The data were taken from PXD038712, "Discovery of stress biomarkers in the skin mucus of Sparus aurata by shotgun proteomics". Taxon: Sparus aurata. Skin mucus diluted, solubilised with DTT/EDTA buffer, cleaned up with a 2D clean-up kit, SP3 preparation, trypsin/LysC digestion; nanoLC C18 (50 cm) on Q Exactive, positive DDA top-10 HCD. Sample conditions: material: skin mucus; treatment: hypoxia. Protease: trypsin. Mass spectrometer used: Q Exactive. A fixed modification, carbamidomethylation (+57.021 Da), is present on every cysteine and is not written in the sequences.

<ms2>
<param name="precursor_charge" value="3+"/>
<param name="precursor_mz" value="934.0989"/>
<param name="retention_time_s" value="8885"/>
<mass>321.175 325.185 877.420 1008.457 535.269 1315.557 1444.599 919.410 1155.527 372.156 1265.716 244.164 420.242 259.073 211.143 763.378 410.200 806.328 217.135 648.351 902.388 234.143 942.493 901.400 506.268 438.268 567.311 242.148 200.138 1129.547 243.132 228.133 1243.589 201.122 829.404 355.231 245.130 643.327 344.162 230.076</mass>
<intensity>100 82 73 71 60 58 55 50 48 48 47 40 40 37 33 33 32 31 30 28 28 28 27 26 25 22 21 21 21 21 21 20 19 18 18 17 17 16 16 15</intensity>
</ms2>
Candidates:
1. LMSANSSDLPLNIECFMNDIDVSSK (99%)
Modified residues: only the fixed ones
Molecular formula: C117H190N30O43S3
Theoretical neutral mass: 2799.2765 Da
Error: -0.6 ppm
Matched intensity: 74%
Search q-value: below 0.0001
Species: Sparus aurata
Precursor neutral mass: 2799.275 Da
Residues whose order the peaks leave open: L1-M2, S3-D8, P10-L11, S24-K25
Peak assignments: y2 234.143, y3 321.175, y4 420.242, y5 535.269, y6 648.351, y7 763.378, y8 877.420, y9 1008.457, y10 1155.527, y11 1315.557, y12 1444.599, b2 245.130, b8 806.328, b9 919.410, b11 1129.547, b12 1243.589, b9-H2O 901.400, b9-NH3 902.388, a2 217.135, internal-LN-CO 200.138, internal-LP 211.143, internal-LN 228.133, internal-ND 230.076, internal-IE 243.132, internal-PLN 325.185, internal-LPLN 438.268, internal-PLNIE 567.311